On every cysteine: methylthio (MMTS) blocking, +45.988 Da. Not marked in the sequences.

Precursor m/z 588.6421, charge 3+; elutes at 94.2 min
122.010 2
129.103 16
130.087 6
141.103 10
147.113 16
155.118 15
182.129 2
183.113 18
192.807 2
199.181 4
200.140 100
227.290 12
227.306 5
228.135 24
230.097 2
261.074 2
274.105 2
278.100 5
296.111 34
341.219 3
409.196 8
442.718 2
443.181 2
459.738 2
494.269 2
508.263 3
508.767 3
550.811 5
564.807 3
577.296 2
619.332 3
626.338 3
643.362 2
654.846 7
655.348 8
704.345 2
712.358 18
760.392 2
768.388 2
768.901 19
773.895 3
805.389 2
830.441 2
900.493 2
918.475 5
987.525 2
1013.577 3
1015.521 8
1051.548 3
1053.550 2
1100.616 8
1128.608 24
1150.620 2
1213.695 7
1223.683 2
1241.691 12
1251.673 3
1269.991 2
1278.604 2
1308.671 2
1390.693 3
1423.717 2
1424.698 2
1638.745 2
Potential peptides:
#1 NILN(deam)GTVFREPIICK	90%
Molecular formula: C78H130N20O22S2; Calculated mass: 1762.9110 Da; Explained intensity: 60%; Protein match: Cytosolic isocitrate dehydrogenase [NADP] (CICDH, Q9SRZ6); Location: 103-117; Protein's organism: Arabidopsis thaliana; Residues the ladder does not order: N1-I2, F8-E10, P11-I12
Fragment annotation: a2 (200.14), y2 (296.11), b2 (228.14), y13++ (768.90), y12++ (712.36), y1-H2O (129.10), y1 (147.11), y3 (409.20), y11++ iso1 (655.35), y11++ (654.85), y1-NH3 (130.09), y2-H2O (278.10), y10 (1251.67), y5 (619.33), y8 (1051.55), b3 (341.22), y10++ (626.34), y9 (1150.62), y13-NH3++ (760.39), y11 (1308.67), y12 (1423.72), internal N(deam)GT (274.11)

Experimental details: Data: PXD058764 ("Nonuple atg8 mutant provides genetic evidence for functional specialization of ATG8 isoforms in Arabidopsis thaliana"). Sample organism: Arabidopsis thaliana. Experimental condition: strain: Col-0; material: seedlings, 7-day-old; extract: streptavidin pull-down of biotinylated proteins, on-bead trypsin digest. Protease for the digest: trypsin. Note that the data were acquired on Orbitrap Exploris 480 with HCD fragmentation.